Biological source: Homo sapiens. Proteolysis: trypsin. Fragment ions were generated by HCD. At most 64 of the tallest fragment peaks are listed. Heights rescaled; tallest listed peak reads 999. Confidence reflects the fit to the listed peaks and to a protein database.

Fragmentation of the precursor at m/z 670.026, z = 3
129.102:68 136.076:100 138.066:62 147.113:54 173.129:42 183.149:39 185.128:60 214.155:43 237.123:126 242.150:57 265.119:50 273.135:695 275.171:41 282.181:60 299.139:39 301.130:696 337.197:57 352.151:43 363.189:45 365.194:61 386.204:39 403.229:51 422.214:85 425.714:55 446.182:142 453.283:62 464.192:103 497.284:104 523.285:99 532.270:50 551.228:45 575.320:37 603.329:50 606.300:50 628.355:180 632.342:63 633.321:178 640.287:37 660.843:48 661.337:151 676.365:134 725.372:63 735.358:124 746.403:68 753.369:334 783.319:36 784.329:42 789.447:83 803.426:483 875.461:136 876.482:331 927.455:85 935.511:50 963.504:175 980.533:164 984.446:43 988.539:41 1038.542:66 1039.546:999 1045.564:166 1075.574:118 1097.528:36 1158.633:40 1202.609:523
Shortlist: {"LGGHGPSFPLK[+114.0429]GITEQQK": "very high"}
PTMs: a diglycine remnant of ubiquitin on K11
Calculated monoisotopic mass: 2007.0538 Da
Order taken from the database: L1-H4, P6-S7
Fragment assignments:
- y1, 147.113
- y2, 275.171
- y3, 403.229
- y4, 532.270
- y5, 633.321
- y6, 746.403
- y7, 803.426
- y8, 1045.564
- y8^2+, 523.285
- y10^2+, 628.355
- b4, 365.194
- b5, 422.214
- b7, 606.300
- b8, 753.369
- b9^2+, 425.714
- b10, 963.504
- b11^2+, 603.329
- y1-18, 129.102
- y3-17, 386.204
- b8-18, 735.358
- a4, 337.197
- a8, 725.372
- a10, 935.511
- PLK[+114.0429] internal, 453.283